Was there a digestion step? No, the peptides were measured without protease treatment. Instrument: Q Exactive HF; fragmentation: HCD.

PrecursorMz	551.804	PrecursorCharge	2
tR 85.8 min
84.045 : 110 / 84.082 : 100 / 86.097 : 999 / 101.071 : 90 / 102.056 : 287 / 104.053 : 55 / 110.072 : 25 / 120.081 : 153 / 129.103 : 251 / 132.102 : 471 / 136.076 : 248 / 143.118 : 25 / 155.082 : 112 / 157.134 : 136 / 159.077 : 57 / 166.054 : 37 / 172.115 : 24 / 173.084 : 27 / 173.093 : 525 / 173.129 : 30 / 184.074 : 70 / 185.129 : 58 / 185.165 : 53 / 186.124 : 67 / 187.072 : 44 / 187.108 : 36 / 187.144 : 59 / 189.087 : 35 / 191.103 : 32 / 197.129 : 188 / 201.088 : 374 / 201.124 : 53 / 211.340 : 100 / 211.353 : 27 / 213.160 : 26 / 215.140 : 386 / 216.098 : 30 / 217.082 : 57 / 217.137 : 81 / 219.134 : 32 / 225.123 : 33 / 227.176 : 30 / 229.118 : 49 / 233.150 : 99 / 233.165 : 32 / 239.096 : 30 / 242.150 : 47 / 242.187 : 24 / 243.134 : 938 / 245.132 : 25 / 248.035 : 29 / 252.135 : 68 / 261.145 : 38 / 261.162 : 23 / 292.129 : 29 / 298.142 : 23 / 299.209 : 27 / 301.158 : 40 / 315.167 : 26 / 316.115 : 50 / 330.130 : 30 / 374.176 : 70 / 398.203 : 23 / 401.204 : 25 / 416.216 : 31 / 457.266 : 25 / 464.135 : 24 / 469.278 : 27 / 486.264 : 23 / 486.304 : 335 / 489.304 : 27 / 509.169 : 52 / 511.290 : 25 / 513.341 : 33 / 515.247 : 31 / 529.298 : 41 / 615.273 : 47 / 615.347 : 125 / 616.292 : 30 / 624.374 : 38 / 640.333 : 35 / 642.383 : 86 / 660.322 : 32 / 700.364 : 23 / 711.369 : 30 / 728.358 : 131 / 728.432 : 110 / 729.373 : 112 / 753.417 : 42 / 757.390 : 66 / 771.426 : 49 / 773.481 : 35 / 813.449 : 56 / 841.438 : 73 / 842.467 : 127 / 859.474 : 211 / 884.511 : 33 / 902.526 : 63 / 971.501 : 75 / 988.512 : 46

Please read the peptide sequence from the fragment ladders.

Precursor at m/z 551.804 and 2+, hence neutral mass 1101.593 Da.

In the y series, reading runs from the C-terminus and begins at water plus a proton (19.018):
y1 132.102: +113.084 = L/I
y2 261.145: +129.043 = E
y? 773.481: +512.336 = a gap (residues unknown)
y? 902.526: +129.045 = E
MH+ exceeds the last y ion by 200.07, corresponding to a gap that could be A + E, or C + P

Reading from the N-terminal end, the b series starts at a proton (1.007):
b2 201.088: +200.081 = a gap that could be A + E, or C + P
b3 330.130: +129.042 = E
b5 515.247: +185.117 = a gap that could be G + K
b6 616.292: +101.045 = T
b7 729.373: +113.081 = L/I
b8 842.467: +113.094 = L/I
b9 971.501: +129.034 = E
Step from the last b ion to MH+ less water: 113.09 = L/I

So far the sequence reads {200.081}E{185.117}TLLEL, with masses in place of the unread parts. Leu and Ile weigh the same, so both are written L.

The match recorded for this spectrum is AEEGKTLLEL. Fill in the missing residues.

Gap 200.081 -> AE (200.080)
Gap 185.117 -> GK (185.116)
Its calculated mass is 1101.592 Da, and the precursor gives 1101.593.

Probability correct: 99%
Marked peaks: 84.045 E-H2O immonium; 84.082 K-NH3 immonium; 86.097 L/I immonium; 102.056 E immonium; 132.102 y1; 159.077 int(EG-CO); 173.093 a2; 186.124 int(GK); 187.072 int(EG); 187.144 int(TL-CO); 197.129 int(TL-H2O); 201.088 b2; 215.140 int(TL); 227.176 int(LL); 243.134 y2-H2O; 261.145 y2; 315.167 int(EGK); 316.115 int(EEG); 330.130 b3; 416.216 int(EGKT); 457.266 int(TLLE); 486.264 b9 2+; 515.247 b5; 616.292 b6; 711.369 b7-H2O; 729.373 b7; 773.481 y7; 842.467 b8; 884.511 y8-H2O; 902.526 y8; 971.501 b9